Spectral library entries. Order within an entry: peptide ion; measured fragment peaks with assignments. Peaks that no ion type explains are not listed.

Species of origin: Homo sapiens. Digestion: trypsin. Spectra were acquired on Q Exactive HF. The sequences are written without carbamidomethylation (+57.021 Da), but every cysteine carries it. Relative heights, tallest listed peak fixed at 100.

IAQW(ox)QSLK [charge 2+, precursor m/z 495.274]
84.045   6 "Imm-Q-NH3",
84.081   6 "Imm-K-NH3",
86.097   100 "Imm-L/I",
101.071   18 "Imm-Q",
129.102   10 "y1-H2O",
130.086   5 "y1-NH3",
147.113   16 "y1",
157.134   38 "a2",
185.128   25 "b2",
200.102   4 "internal AQ",
260.196   4 "y2",
313.187   4 "b3",
331.140   5 "internal QW(ox)",
347.228   9 "y3",
394.208   5 "y6-H2O(2+)",
418.173   1 "internal W(ox)QS",
457.278   1 "y4-H2O",
458.259   5 "y4-NH3",
475.287   8 "y4",
659.345   4 "y5-H2O",
677.363   15 "y5",
787.402   4 "y6-H2O",
788.396   11 "y6-NH3",
805.419   13 "y6",
876.456   19 "y7"
Posterior probability: 90%

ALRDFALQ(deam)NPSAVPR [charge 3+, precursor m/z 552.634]
120.081   20 "Imm-F",
157.134   5 "a2",
175.118   17 "y1",
185.090   4 "internal PS",
255.146   18 "y2-NH3",
258.144   5 "internal SAV",
272.172   31 "y2",
313.684   27 "y6(2+)",
371.239   4 "y3",
442.276   28 "y4",
456.256   4 "b4",
529.309   48 "y5",
603.323   6 "b5",
608.348   5 "y6-H2O",
626.362   100 "y6",
646.367   4 "a6",
674.364   74 "b6",
740.406   18 "y7",
787.446   49 "b7",
852.423   6 "y8-NH3",
869.452   5 "y8",
888.489   5 "a8",
916.489   41 "b8",
1030.526   27 "b9"
Posterior probability: 99%

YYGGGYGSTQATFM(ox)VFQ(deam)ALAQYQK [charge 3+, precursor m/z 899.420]
258.145   19 "y2-NH3",
275.172   13 "y2",
299.139   76 "a2",
327.134   20 "b2",
394.179   14 "internal FM(ox)V",
438.235   41 "y3",
549.266   20 "y4-NH3",
566.295   31 "y4",
633.266   14 "a6",
637.330   66 "y5",
661.263   17 "b6",
750.417   58 "y6",
821.454   71 "y7",
950.500   62 "y8",
1034.419   8 "b10",
1097.567   100 "y9",
1105.461   19 "b11",
1188.503   41 "b12-H2O",
1196.634   33 "y10",
1206.511   13 "b12",
1279.676   16 "y11-CH4SO",
1500.614   15 "b14"
Posterior probability: 95%